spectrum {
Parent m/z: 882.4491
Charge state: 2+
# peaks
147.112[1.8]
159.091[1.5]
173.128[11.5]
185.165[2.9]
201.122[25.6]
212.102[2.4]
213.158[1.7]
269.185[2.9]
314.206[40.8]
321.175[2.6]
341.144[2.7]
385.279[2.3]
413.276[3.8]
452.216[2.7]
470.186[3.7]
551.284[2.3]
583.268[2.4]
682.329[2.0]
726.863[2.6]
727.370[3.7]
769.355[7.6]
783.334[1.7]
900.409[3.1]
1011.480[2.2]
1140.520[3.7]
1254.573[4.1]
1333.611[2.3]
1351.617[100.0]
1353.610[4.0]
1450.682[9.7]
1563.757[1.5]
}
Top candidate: SILVPNEELSMVMSSK
Estimated probability: 99%
Chemical formula: C75H130N18O26S2 | Theoretical neutral mass: 1762.8845 Da | Share of listed intensity explained: 93% | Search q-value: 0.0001 | Neutral mass: 1762.884 Da
Interpreted peaks:
y1: 147.112
a2: 173.128
internal-LV-CO: 185.165
b2: 201.122
internal-PN: 212.102
internal-LV: 213.158
b3: 314.206
y3: 321.175
internal-PNE: 341.144
a4: 385.279
b4: 413.276
y4: 452.216
internal-PNEE: 470.186
y5: 551.284
internal-PNEEL: 583.268
y6: 682.329
y7: 769.355
y9: 1011.480
y10: 1140.520
y11: 1254.573
y12-H2O: 1333.611
y12: 1351.617
y13: 1450.682
y14: 1563.757

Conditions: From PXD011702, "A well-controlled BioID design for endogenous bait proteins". Organism of origin: Homo sapiens. Sample conditions: strain: HCT116; material: cells; treatment: doxorubicin and biotin; dose: doxorubicin 1 µM; biotin 50 µM; time: 24 h; medium: McCoy's 5A with dialyzed FBS; extract: streptavidin enrichment of biotinylated proteins. Proteins were cut into peptides with trypsin. Mass spectrometer used: Q Exactive. Note that fragments of known charge are reported as if singly charged.